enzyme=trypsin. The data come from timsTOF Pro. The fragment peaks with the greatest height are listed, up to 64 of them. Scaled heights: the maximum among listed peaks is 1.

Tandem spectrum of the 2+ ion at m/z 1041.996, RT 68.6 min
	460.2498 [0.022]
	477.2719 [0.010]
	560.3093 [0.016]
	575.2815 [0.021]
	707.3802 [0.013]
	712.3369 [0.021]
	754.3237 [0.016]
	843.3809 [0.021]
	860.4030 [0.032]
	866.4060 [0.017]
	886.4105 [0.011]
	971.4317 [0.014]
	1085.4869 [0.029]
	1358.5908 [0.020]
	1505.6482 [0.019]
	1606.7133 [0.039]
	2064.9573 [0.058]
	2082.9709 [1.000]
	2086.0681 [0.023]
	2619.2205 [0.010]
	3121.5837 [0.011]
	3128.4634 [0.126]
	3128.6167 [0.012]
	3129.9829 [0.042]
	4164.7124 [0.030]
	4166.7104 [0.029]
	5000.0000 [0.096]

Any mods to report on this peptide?
Yep: carbamidomethylation on C7.

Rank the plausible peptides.
YSILTFC[+57.0215]INQMHDGVER (secure)

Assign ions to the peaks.
460.2498 -> y4 | 477.2719 -> b4 | 560.3093 -> b5-H2O | 575.2815 -> y5 | 707.3802 -> b6-H2O | 712.3369 -> y6 | 843.3809 -> y7 | 860.4030 -> y14++ | 971.4317 -> y8 | 1085.4869 -> y9 | 1358.5908 -> y11 | 1505.6482 -> y12 | 1606.7133 -> y13 | 2082.9709 -> prec

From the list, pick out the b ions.
b4.

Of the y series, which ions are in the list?
y4, y5, y6, y7, y8, y9, y11, y12, y13 and y14.